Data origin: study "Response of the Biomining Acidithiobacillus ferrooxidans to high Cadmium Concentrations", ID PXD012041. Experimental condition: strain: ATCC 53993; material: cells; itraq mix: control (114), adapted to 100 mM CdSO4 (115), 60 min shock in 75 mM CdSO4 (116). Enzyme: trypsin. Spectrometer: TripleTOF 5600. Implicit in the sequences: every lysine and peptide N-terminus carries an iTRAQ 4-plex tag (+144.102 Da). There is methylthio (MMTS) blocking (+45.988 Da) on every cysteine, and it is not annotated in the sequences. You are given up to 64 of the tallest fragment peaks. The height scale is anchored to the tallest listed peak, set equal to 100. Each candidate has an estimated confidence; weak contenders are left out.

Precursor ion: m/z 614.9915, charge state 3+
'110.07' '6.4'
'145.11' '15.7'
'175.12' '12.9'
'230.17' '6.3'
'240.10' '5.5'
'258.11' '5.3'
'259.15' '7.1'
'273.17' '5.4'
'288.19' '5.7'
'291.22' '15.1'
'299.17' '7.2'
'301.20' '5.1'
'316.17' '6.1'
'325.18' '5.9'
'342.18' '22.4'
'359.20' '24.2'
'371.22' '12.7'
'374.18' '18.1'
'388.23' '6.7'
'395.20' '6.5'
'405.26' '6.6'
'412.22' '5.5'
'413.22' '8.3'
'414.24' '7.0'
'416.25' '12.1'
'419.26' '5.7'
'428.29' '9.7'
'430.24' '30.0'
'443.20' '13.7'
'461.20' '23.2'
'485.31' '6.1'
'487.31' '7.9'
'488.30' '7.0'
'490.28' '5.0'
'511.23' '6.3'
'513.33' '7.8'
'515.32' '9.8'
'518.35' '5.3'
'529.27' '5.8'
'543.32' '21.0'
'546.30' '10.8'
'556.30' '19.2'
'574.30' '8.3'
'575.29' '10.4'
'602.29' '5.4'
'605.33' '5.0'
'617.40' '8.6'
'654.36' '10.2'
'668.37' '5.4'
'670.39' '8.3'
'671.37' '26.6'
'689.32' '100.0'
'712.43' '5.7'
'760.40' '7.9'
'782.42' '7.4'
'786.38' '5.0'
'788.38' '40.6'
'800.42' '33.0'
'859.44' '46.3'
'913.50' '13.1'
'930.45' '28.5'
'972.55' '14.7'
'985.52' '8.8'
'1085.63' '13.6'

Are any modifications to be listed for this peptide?
Negative.

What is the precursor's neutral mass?
Neutral mass = 3 × (m/z − 1.00728) = 1841.953 Da.

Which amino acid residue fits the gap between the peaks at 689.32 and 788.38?
Gap: 99.06 | Match: valine (V) | Residue mass: 99.07

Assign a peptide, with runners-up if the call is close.
1) NDSIDVAAIEQLAPSR (99%)

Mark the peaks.
- y1, 175.12
- y3, 359.20
- y4, 430.24
- y5, 543.32
- y6, 671.37
- y7, 800.42
- y8, 913.50
- b1, 259.15
- b2, 374.18
- b3, 461.20
- b4, 574.30
- b5, 689.32
- b6, 788.38
- b7, 859.44
- b8, 930.45
- y3-NH3, 342.18
- y4-H2O, 412.22
- y4-NH3, 413.22
- y6-NH3, 654.36
- y7-H2O, 782.42
- b3-H2O, 443.20
- internal EQ, 258.11

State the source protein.
Aminodeoxychorismate/anthranilate synthase component II (DN052_12430, A0A2W1KEX1), residues 31 to 46.